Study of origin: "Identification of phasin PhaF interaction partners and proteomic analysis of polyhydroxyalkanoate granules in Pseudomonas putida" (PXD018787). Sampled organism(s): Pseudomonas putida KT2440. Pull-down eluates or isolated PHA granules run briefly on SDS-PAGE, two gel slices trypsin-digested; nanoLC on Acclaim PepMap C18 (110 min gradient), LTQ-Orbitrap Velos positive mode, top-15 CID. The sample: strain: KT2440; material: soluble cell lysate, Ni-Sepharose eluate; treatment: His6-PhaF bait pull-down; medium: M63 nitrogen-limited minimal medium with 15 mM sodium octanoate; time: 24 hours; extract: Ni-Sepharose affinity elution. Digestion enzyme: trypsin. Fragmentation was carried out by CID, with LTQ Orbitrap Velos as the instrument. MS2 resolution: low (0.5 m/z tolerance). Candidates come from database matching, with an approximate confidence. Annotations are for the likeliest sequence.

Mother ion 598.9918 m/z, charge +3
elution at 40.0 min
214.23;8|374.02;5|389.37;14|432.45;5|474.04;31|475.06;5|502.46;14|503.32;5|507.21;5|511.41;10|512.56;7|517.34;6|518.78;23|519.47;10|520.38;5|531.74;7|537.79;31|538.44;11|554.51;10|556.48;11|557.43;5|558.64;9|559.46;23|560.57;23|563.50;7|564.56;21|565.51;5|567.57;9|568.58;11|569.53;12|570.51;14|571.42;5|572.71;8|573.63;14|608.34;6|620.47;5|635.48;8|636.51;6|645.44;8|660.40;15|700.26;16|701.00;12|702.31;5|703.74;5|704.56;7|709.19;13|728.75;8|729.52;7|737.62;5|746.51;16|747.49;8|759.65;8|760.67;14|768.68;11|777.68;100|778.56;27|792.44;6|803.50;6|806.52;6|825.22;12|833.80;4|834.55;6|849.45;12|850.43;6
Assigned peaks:
- y3+, 389.37
- y4+, 517.34
- y5+, 645.44
- y6+, 746.51
- y8++, 474.04
- y12++, 709.19
- y13++, 777.68
- y13+++, 518.78
- y14+++, 556.48
- b4+, 507.21
- b5+, 635.48
- b7+, 849.45
- b13++, 760.67
- a2+, 214.23
- b14++ or y14-H2O++, 825.22
- y6+ isotope, 747.49
- b7+ isotope, 850.43
Interpretation: [+57.0215]-ALHQQVDSLTKQIEK
How sure: 75%
Other contenders: ALH[+57.0215]QQVDSLTKQIEK 5%
Measured neutral mass: 1793.954 Da